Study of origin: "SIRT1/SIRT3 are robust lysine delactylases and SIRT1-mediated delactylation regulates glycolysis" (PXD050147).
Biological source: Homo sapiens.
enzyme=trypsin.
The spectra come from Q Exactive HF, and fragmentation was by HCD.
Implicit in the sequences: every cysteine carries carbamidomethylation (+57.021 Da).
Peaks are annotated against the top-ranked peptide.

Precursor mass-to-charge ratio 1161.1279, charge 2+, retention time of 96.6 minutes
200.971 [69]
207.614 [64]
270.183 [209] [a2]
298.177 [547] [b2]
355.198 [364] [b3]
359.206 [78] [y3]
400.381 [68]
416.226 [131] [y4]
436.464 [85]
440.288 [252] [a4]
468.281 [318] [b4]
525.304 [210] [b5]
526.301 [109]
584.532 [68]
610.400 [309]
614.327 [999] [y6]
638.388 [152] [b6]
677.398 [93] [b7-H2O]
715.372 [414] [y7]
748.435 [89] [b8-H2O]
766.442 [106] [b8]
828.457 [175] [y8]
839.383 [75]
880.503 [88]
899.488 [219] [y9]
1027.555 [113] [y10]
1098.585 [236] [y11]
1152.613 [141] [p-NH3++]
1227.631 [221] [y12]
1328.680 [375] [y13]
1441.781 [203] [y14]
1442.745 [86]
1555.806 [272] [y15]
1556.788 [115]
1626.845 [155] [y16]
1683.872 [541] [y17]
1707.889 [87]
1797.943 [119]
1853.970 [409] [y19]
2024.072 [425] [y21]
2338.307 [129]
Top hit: PK(lac)GLGLGANLTEAQALTPTGPSR (confidence 90%)
PTMs: lactylation on K2
Theoretical neutral mass: 2320.2387 Da
Share of listed intensity explained: 84%
Bonds covered: 18 of 22
Protein's organism: Homo sapiens